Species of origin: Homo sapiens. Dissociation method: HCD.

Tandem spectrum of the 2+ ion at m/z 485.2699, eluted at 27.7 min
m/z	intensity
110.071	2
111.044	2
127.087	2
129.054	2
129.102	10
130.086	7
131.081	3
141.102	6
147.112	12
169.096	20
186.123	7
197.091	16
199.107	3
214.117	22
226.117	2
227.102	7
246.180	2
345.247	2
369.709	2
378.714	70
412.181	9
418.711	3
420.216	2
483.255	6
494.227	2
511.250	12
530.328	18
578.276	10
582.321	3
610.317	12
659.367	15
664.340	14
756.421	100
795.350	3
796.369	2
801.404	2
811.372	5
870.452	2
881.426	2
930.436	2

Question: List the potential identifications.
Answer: VNPEGQVVK
Posterior probability: 0.99

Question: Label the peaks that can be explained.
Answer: 756.421 -> y_7, 378.714 -> y_7^2, 214.117 -> b_2, 530.328 -> y_5, 197.091 -> b_2-NH3, 659.367 -> y_6, 511.250 -> internal PEGQV, 610.317 -> internal PEGQVV, 147.112 -> y_1, 129.102 -> y_1-H2O, 412.181 -> internal PEGQ, 186.123 -> a_2, 130.086 -> y_1-NH3, 227.102 -> internal PE, 199.107 -> internal PE-CO, 369.709 -> y_7-H2O^2, 246.180 -> y_2, 345.247 -> y_3